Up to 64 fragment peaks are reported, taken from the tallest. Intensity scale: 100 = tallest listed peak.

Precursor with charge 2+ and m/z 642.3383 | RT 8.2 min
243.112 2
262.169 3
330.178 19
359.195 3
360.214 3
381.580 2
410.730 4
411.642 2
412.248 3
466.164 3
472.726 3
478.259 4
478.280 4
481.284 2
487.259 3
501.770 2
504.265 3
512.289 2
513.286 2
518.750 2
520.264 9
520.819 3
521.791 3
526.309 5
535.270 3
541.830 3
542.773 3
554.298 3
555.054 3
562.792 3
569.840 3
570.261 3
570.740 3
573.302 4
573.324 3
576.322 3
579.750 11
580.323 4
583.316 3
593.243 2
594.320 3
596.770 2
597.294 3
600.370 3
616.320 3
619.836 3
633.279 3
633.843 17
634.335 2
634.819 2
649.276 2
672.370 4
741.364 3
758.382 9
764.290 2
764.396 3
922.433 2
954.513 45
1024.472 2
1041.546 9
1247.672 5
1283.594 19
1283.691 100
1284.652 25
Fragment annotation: y5 (573.302); y7 +NA (758.382); y9 +PV (954.513); y10 +S (1041.546); b4 (330.178); b6 +PV (526.309); y7-NH3 (741.364); y11-H2O++ (576.322); parent-NH3++ (633.843)
First choice: GGKSPVNANQSPK
ID confidence: probable, 90%
Mods: none
Chemical formula: C53H90N18O19
Mass error: -0.7 ppm
Explained intensity: 27%
Cleavages seen: 4 of 12
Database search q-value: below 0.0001
Observed mass: 1282.662 Da

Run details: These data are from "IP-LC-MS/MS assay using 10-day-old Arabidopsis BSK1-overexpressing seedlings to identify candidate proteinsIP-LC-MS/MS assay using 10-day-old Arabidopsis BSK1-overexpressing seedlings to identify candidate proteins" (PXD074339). The sample comes from Arabidopsis thaliana. Experimental condition: material: seedlings; time: 10 days; extract: anti-GFP immunoprecipitation. Cleaved with trypsin. Note that the data were acquired on timsTOF Pro with CID fragmentation.